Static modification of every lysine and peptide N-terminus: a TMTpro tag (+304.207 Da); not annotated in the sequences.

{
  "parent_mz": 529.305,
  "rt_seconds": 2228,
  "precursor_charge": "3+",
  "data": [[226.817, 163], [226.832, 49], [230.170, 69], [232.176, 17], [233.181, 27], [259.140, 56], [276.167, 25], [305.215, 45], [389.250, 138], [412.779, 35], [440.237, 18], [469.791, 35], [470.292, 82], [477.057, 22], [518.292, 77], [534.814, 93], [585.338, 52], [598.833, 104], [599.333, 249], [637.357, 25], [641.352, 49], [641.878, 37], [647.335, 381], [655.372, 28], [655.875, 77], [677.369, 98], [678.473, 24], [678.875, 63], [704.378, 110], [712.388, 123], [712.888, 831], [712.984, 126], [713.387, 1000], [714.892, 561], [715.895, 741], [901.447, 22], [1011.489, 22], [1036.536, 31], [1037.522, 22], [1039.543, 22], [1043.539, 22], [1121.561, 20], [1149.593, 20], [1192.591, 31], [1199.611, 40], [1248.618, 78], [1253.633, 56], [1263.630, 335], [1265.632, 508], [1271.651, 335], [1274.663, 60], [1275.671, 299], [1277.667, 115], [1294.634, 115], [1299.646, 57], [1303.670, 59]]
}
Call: SKDEELTR [99%]
Matched intensity: 16%
From protein: Uncharacterized protein (Bd0746, Q6MPU5)
Location: 85-92
Assignments:
y_2-NH3: 259.140
y_2: 276.167
cleaved tag: 305.215
y_3: 389.250
b_2++: 412.779
b_3++: 470.292
y_4: 518.292
b_4++: 534.814
b_5++: 599.333
y_5: 647.335
b_6++: 655.875

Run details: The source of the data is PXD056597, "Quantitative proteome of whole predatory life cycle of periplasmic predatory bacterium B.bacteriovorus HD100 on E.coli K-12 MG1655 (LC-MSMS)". The sample derives from Bdellovibrio bacteriovorus HD100. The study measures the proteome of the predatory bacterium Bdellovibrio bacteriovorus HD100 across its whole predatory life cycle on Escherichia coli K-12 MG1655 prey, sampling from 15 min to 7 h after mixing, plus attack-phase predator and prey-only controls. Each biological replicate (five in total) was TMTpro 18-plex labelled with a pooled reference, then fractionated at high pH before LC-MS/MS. Sample details: strain: HD100 and K-12 MG1655; material: cell pellet; genotype: wild type; medium: Ca/HEPES buffer. Digestion enzyme: trypsin. The mass spectrometer was Orbitrap Fusion Lumos.